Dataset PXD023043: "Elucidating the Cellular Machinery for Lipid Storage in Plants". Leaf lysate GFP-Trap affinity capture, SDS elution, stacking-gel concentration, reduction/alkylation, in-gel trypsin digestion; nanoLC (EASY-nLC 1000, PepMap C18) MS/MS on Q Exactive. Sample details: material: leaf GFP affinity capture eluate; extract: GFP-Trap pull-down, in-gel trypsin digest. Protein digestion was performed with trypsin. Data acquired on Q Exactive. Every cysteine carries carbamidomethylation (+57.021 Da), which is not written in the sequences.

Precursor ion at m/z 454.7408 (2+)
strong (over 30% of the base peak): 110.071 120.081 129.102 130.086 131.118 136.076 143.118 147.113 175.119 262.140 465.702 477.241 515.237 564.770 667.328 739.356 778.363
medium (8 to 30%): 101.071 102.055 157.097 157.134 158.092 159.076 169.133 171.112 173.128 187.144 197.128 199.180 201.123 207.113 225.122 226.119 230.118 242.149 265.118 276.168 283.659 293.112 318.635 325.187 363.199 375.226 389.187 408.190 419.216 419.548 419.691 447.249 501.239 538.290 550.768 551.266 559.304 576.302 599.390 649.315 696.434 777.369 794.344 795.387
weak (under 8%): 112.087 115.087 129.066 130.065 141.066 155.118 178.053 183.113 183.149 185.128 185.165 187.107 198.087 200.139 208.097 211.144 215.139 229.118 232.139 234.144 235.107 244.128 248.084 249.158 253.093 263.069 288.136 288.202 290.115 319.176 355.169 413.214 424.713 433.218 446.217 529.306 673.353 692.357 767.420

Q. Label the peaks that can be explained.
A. 129.102 is y_1-H2O+, 136.076 is Imm-Y, 667.328 is y_5+, 147.113 is y_1+, 778.363 is y_6-NH3+, 130.086 is y_1-NH3+, 262.140 is y_2+, 389.187 is y_6-H2O++, 795.387 is y_6+, 242.149 is b_2+, 538.290 is y_4+, 375.226 is y_3+, 225.122 is b_2-NH3+, 649.315 is y_5-H2O+, 102.055 is Imm-E, 101.071 is Imm-Q, 777.369 is y_6-H2O+, 244.128 is y_2-H2O+

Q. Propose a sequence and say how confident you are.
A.
#1 LQEYLDK, probability 99%

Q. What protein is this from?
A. Pyrophosphate--fructose 6-phosphate 1-phosphotransferase subunit alpha (LOC104212151, A0A1U7V3W2, Nicotiana sylvestris), residues 569 to 575; the same sequence is also encoded elsewhere (other genes: 3).

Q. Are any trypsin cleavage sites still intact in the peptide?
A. There are none.

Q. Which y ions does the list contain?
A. y1, y2, y3, y4, y5 and y6.

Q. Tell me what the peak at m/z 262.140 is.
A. Peak at m/z 262.140, assigned y_2+: the last 2 residues (DK), charge 1+.